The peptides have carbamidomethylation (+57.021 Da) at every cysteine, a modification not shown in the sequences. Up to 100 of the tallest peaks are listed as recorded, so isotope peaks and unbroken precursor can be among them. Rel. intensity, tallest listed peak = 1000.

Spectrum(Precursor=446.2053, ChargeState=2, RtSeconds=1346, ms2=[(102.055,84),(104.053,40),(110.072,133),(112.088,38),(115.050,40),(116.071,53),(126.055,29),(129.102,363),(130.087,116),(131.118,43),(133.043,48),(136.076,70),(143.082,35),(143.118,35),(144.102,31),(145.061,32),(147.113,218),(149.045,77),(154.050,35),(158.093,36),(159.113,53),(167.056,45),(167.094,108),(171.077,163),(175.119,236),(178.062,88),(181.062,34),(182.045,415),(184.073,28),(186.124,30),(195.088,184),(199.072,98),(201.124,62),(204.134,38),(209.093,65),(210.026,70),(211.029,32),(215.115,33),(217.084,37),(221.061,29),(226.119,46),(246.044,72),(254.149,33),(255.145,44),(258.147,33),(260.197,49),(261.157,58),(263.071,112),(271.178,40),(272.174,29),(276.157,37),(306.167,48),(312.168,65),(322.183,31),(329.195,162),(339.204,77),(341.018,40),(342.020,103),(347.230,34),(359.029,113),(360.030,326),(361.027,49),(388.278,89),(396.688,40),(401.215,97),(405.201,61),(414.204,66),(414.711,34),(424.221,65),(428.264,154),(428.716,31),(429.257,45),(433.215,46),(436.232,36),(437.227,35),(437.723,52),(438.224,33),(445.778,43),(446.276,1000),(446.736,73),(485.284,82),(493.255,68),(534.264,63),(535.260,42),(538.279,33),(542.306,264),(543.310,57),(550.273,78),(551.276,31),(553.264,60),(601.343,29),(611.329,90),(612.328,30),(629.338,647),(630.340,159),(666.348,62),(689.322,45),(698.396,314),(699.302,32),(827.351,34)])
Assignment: DM[Oxidation]SGGVGPR
Certainty: 0.99
Alternatives: none close
Formula: C34H58N12O14S | Calculated monoisotopic mass: 890.3916 Da | Precursor error: +5.0 ppm | Bond coverage: 7 of 8 | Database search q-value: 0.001 | Observed mass: 890.396 Da | Order taken from the database: D1-M2
Peak annotations: 175.119 -> y1 | 272.174 -> y2 | 329.195 -> y3 | 428.264 -> y4 | 485.284 -> y5 | 542.306 -> y6 | 629.338 -> y7 | 263.071 -> b2 | 158.093 -> y1-NH3 | 255.145 -> y2-NH3 | 312.168 -> y3-NH3 | 611.329 -> y7-H2O | 306.167 -> y7-H2O^2 | 199.072 -> b2-CH4SO | 414.204 -> precursor-CH4SO^2 | 254.149 -> int VGP | 104.053 -> imm. M | 112.088 -> imm. R-NH3 | 543.310 -> y6 isotope | 612.328 -> y7-H2O isotope | 630.340 -> y7 isotope

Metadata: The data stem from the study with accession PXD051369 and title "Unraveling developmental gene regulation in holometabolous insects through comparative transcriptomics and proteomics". In terms of species, the sample is from Bombyx mori. The sample: material: whole animal; time: pupa, day 3 post-pupation; stage: pupa. Enzyme: trypsin. Acquisition: HCD on Orbitrap Exploris 480.